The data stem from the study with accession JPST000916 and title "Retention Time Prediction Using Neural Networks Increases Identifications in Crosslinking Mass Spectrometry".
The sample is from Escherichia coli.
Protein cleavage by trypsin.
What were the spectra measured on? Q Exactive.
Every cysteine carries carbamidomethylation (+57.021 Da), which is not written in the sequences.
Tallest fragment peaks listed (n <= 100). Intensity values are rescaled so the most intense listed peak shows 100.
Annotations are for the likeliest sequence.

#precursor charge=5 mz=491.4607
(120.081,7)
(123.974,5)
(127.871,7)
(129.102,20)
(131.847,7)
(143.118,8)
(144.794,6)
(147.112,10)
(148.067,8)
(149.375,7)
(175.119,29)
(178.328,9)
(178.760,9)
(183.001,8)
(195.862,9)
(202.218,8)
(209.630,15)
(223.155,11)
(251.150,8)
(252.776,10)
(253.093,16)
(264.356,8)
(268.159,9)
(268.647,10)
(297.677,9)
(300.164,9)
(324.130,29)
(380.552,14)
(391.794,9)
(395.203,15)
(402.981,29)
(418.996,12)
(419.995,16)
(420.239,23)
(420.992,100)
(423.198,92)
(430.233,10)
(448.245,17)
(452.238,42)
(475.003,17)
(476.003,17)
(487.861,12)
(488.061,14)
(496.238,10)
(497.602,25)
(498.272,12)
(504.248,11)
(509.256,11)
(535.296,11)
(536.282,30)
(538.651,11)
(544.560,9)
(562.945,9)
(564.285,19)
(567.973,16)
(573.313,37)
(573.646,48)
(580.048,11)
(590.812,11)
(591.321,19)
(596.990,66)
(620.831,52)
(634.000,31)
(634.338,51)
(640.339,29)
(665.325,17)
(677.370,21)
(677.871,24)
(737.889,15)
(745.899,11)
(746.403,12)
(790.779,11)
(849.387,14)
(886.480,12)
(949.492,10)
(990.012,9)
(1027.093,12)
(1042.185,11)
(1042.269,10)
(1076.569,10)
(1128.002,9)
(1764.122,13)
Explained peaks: 175.119 = y1 +R, 209.630 = y3^2 +SR, 564.285 = y9^2, 620.831 = y10^2 +I, 677.370 = y11^2 +I, 745.899 = y12^2 +H, 497.602 = y12^3, 535.296 = y13^3 +L, 573.313 = y15^3 +GG, 596.990 = y16^3 +A, 253.093 = b2 +HD, 324.130 = b3 +A, 423.198 = b4 +V, 536.282 = b5 +L, 268.647 = b5^2, 665.325 = b6 +E, 395.203 = a4, 487.861 = p-H2O^5, 488.061 = p-H2O^5 isotope, 573.646 = y15^3 isotope, 677.871 = y11^2 isotope, 746.403 = y12^2 isotope
Match: HDAVLEAGGLHIIGTERHESRR - 99%
Matched intensity: 41%
Bonds covered: 13 of 21
From protein: Protein translocase subunit SecA (secA, P10408)
Protein's organism: Escherichia coli
Measured neutral mass: 2452.267 Da
Stretches of unproven order: H1-D2, G14-E19, S20-R21